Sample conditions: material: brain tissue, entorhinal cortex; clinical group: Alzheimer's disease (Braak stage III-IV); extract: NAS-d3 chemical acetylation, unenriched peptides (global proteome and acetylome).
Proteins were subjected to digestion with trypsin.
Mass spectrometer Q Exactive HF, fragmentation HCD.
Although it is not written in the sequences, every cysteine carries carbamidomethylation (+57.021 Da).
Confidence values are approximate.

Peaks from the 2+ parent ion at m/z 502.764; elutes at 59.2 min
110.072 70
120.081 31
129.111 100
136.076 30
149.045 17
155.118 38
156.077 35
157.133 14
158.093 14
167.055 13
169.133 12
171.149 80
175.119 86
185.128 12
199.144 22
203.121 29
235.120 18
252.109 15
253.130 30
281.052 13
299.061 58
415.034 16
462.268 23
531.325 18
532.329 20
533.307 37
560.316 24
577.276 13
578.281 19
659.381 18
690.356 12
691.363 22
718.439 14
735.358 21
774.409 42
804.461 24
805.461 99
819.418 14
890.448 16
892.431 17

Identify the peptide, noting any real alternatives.
VMDVINSAR (confidence 0.99)

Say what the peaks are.
y1-NH3: 158.093
y1: 175.119
a2: 203.121
y5: 560.316
y6: 659.381
y7: 774.409

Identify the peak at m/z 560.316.
m/z 560.316 is y5: the last 5 residues (INSAR), charge 1+.

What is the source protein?
CDP-diacylglycerol--glycerol-3-phosphate 3-phosphatidyltransferase, mitochondrial (PGS1, Q32NB8), residues 307 to 315.